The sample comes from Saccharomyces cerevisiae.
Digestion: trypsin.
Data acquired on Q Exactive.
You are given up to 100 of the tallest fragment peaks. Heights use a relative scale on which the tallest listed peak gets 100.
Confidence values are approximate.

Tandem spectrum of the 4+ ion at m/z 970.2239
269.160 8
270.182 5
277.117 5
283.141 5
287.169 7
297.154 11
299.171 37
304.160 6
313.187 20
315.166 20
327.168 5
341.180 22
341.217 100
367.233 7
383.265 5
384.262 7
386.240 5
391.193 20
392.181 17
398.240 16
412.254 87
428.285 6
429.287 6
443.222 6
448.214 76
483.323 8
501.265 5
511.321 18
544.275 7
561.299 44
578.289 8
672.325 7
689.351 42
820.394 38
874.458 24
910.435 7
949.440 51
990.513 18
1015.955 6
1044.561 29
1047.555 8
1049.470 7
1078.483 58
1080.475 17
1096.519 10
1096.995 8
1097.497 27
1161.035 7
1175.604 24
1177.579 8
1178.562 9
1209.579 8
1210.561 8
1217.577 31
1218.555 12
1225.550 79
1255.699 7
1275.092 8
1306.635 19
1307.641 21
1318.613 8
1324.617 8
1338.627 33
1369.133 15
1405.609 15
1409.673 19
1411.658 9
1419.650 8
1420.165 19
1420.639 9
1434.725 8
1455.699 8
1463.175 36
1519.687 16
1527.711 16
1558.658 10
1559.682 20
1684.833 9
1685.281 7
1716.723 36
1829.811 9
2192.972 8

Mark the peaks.
* 304.160 = y2 +ER
* 391.193 = y3 +S
* 448.214 = y4 +G
* 561.299 = y5 +I
* 689.351 = y6 +Q
* 820.394 = y7 +M
* 949.440 = y8 +E
* 1078.483 = y9 +E
* 1225.550 = y10 +F
* 1338.627 = y11 +L
* 1409.673 = y12 +A
* 1558.658 = y13 +C(+45.99)
* 1716.723 = y15 +GT
* 1829.811 = y16 +L
* 2192.972 = y19 +PEH
* 1096.995 = y19 2+
* 1161.035 = y20 2+ +K
* 1217.577 = y21 2+ +I
* 1275.092 = y22 2+ +D
* 1318.613 = y23 2+ +S
* 1369.133 = y24 2+ +T
* 1419.650 = y25 2+ +T
* 1463.175 = y26 2+ +S
* 341.217 = b3 +VIQ
* 412.254 = b4 +A
* 511.321 = b5 +V
* 544.275 = y5-NH3
* 672.325 = y6-NH3
* 384.262 = a4
* 277.117 = int(FE)
* 299.171 = int(QAV)
* 313.187 = int(IQA)
* 315.166 = int(GGSI)

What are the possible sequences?
- VIQAVGGSIQSTTSDIKPEHLGTC(+45.99)ALFEEMQIGSER (very high, 99%)

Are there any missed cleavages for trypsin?
Count: 0.

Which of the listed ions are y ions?
y2, y3, y4, y5, y6, y7, y8, y9, y10, y11, y12, y13, y15, y16, y19, y20, y21, y22, y23, y24, y25 and y26.